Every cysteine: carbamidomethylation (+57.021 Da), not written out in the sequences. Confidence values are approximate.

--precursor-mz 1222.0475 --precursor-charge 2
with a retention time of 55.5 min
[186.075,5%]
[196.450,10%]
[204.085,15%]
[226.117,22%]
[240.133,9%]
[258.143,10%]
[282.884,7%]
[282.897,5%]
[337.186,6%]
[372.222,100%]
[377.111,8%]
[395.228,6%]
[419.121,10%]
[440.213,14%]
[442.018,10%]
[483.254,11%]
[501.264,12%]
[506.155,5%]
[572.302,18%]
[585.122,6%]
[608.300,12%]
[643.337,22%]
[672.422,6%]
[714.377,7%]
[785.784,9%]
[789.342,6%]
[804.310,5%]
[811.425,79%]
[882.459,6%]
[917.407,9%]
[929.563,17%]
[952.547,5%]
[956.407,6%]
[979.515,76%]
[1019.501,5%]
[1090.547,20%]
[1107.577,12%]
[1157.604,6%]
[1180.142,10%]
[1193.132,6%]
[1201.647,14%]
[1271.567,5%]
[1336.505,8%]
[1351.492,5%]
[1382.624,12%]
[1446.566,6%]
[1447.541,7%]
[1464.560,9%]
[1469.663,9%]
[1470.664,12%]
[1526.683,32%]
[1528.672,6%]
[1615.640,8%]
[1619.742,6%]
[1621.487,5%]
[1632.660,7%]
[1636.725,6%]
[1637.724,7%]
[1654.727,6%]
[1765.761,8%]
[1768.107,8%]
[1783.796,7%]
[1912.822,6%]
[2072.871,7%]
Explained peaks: {"y3 +PQK": 372.222, "y4 +E": 501.264, "y5 +A": 572.302, "y6 +A": 643.337, "y7 +A": 714.377, "y8 +P": 811.425, "y9 +A": 882.459, "y10 +P": 979.515, "y11 +Q": 1107.577, "y13 +CD": 1382.624, "y14 +S": 1469.663, "y15 +G": 1526.683, "y16 +Q": 1654.727, "y17 +E": 1783.796, "y18 +E": 1912.822, "y19 +C": 2072.871, "b7": 789.342, "b8 +Q": 917.407, "b12": 1336.505, "b13 +Q": 1464.560, "b15 +PA": 1632.660, "y2-NH3": 258.143, "y4-H2O": 483.254, "y11-NH3": 1090.547, "y16-H2O": 1636.725, "y16-NH3": 1637.724, "y17-H2O": 1765.761, "b9-H2O": 956.407, "b13-H2O": 1446.566, "b13-NH3": 1447.541, "b15-NH3": 1615.640, "internal QP": 226.117, "internal APA": 240.133, "internal PAPA": 337.186, "internal SCE": 377.111, "internal CEE": 419.121, "internal PAAAE": 440.213, "internal SCEE": 506.155, "y14 13C": 1470.664}
Sequence: LGLSCEEQGSCDQPAPAAAEPQK - 98%
PTMs: only the fixed ones
Calculated mass: 2442.0791 Da
Error: +0.5 ppm
Cleavages seen: 16 of 22
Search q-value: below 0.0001
Protein's organism: Sparus aurata
Order not fixed by the main ion series: L1-S4, C11-D12, P21-K23

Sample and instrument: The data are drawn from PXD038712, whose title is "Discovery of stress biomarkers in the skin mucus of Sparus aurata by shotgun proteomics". The sample under study is from Sparus aurata. Recorded for this sample: material: skin mucus; treatment: hypoxia. The digestion used trypsin. Measurements were performed with Q Exactive as the instrument.